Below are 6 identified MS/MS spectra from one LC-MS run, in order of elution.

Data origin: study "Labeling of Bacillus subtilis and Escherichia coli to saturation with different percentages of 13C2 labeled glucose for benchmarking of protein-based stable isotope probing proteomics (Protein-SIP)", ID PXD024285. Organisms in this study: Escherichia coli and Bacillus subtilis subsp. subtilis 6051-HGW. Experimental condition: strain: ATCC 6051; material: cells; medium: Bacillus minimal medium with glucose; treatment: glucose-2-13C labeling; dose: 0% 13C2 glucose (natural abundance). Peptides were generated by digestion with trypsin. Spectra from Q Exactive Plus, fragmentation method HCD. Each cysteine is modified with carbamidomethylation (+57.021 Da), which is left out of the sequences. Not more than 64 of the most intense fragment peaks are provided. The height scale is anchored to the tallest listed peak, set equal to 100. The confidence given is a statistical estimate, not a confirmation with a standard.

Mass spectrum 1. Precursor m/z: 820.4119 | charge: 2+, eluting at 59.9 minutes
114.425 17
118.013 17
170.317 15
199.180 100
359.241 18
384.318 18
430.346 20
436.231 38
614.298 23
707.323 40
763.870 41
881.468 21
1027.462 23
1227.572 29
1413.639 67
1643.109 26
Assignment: LLGESLEEHEINEK (prob. 0.90)
Mods: none
Chemical formula: C70H114N18O27
Precursor error: -0.5 ppm
Marked peaks:
a2 199.180
y10++ 614.298
y12++ 707.323
y13++ 763.870
y8 1027.462
y10 1227.572
y12 1413.639

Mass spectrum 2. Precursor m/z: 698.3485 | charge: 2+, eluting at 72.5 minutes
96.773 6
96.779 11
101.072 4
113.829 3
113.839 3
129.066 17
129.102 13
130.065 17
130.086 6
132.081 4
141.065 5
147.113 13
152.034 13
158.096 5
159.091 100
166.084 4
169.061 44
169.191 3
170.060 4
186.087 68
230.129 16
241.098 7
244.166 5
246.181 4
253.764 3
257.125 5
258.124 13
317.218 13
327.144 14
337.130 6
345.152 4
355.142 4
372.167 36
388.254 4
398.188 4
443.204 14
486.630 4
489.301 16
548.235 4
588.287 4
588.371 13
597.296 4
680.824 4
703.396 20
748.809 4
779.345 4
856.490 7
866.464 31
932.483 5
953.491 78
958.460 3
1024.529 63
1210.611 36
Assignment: GQWASYDVTAAVK (prob. 0.99)
Mods: none
Chemical formula: C63H94N16O20
Precursor error: -0.4 ppm
Marked peaks:
Imm-Q 101.072
y1-H2O 129.102
y1-NH3 130.086
y1 147.113
Imm-W 159.091
b2-NH3 169.061
b2 186.087
int. WA-CO 230.129
y2 246.181
int. WA 258.124
y3 317.218
int. WAS-H2O 327.144
int. WAS 345.152
b3-NH3 355.142
b3 372.167
y4 388.254
b4 443.204
y5 489.301
y6 588.371
y11-NH3++ 597.296
y7 703.396
y8 866.464
y9 953.491
y10 1024.529
y11 1210.611

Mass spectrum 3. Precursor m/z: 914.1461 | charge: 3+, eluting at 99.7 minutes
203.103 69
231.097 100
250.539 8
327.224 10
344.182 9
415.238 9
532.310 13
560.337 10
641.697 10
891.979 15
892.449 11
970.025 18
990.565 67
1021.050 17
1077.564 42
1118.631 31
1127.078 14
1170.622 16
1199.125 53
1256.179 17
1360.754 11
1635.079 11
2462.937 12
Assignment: TEIGSVNTGVYMQELKPLFTQGSLK (prob. 0.90)
Mods: none
Chemical formula: C122H198N30O39S
Precursor error: +0.4 ppm
Marked peaks:
a2 203.103
b2 231.097
b3 344.182
y5 532.310
y15++ 891.979
y17++ 970.025
y9 990.565
y19++ 1077.564
y21++ 1170.622
y22++ 1199.125

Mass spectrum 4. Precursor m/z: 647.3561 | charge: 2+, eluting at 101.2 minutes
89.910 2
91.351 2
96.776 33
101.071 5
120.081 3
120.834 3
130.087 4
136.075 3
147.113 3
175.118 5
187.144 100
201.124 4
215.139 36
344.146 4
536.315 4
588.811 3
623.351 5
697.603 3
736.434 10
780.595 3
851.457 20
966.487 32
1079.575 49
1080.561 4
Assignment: TIIDDLSFTIR (prob. 0.99)
Mods: none
Chemical formula: C58H96N14O19
Precursor error: +0.0 ppm
Marked peaks:
Imm-F 120.081
y1 175.118
a2 187.144
int. LS 201.124
b2 215.139
int. IDD 344.146
y4 536.315
y5 623.351
y6 736.434
y7 851.457
y8 966.487
y9 1079.575

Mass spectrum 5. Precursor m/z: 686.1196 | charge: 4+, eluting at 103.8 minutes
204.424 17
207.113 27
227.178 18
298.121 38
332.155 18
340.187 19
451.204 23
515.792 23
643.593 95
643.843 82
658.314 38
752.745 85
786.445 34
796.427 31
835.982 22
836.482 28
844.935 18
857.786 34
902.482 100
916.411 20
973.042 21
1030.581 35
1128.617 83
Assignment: AVPSMPDVHHVSLDLLKDEVAELVK (prob. 0.90)
Mods: none
Chemical formula: C122H201N31O38S
Precursor error: +0.9 ppm
Marked peaks:
int. LL 227.178
y9++ 515.792
y23++++ 643.593
y23++++ isotope 643.843
y20+++ 752.745
y14++ 786.445
y21+++ 796.427
y15++ 835.982
y15++ isotope 836.482
y23+++ 857.786
y8 902.482
y17++ 973.042
y9 1030.581
y20++ 1128.617

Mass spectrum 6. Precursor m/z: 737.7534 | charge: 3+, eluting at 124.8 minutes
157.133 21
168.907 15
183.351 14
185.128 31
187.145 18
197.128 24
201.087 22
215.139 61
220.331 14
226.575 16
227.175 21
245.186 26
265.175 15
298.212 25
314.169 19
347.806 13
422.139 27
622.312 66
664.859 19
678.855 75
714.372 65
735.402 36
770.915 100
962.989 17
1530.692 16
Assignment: ITIGTKEQNEEILAILAEIL (prob. 0.90)
Mods: none
Chemical formula: C99H171N23O33
Precursor error: -1.2 ppm
Marked peaks:
int. LA-CO 157.133
int. LA 185.128
a2 187.145
b2-H2O 197.128
int. AE 201.087
b2 215.139
y2-H2O 227.175
y2 245.186
int. ILA 298.212
int. LAE 314.169
b11++ 622.312
b12++ 678.855
b13++ 735.402
b14++ 770.915